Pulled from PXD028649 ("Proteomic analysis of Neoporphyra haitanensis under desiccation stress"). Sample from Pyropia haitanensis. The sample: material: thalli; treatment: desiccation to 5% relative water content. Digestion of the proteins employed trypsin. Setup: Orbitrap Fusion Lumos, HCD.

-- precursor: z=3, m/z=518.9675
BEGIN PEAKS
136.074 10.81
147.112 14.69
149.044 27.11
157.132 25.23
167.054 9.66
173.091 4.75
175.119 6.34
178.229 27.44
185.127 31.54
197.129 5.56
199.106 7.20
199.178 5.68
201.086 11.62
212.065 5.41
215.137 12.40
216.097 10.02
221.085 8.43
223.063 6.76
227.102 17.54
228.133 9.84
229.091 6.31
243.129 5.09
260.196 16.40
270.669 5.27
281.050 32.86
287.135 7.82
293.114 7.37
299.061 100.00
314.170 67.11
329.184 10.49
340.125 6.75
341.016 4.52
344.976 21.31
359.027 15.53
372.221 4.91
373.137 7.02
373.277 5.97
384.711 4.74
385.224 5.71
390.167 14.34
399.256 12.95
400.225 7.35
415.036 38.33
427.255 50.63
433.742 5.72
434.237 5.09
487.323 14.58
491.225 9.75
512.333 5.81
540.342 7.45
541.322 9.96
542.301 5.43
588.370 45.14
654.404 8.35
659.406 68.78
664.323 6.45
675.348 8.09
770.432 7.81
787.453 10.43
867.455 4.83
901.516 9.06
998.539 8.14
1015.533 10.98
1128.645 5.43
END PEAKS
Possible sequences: {"IAEIINNQATNILK": "high, 99%"}
Mods: none | Elemental formula: C68H119N19O22 | Theoretical neutral mass: 1553.8777 Da | Backbone bonds with an ion: 12 of 13 | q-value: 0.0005 | From protein: Allophycocyanin beta 18 subunit (apcF, M9PQW0) | Precursor neutral mass: 1553.881 Da | Residues whose order the peaks leave open: I1-A2
Identified fragments:
659.406 y6+
314.170 b3+
427.255 b4+
588.370 y5+
185.127 b2+
157.132 a2+
260.196 y2+
147.112 y1+
487.323 y4+
399.256 a4+
201.086 AE internal
1015.533 y9+
329.184 TNI internal
787.453 y7+
216.097 TN internal
228.133 IN internal
901.516 y8+
998.539 y9-NH3+
287.135 ATN internal
770.432 y7-NH3+
540.342 b5+
229.091 NN internal
373.277 y3+
1128.645 y10+
173.091 AT internal